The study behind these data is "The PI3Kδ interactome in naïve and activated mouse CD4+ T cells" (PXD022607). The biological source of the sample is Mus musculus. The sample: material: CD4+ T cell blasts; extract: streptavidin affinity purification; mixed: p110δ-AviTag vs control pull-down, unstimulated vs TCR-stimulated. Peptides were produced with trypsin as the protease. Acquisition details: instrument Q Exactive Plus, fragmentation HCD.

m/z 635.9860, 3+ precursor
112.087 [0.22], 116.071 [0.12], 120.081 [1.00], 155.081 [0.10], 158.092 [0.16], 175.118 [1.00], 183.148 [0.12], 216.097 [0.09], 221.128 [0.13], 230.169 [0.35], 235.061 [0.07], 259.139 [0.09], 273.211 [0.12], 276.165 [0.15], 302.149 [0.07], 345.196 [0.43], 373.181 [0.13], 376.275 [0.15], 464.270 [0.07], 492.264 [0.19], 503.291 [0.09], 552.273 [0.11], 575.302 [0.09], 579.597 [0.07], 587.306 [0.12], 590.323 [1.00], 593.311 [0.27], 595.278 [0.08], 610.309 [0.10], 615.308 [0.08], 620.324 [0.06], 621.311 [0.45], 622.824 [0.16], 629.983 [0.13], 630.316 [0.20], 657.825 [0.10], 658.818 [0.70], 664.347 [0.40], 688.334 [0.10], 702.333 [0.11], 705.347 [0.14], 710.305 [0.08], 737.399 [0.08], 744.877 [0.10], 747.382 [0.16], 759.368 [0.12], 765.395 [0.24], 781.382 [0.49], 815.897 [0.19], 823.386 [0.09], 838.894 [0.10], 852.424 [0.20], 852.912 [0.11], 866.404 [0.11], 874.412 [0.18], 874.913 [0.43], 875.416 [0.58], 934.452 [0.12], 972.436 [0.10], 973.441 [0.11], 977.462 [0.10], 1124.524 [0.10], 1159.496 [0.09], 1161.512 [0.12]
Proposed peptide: not identified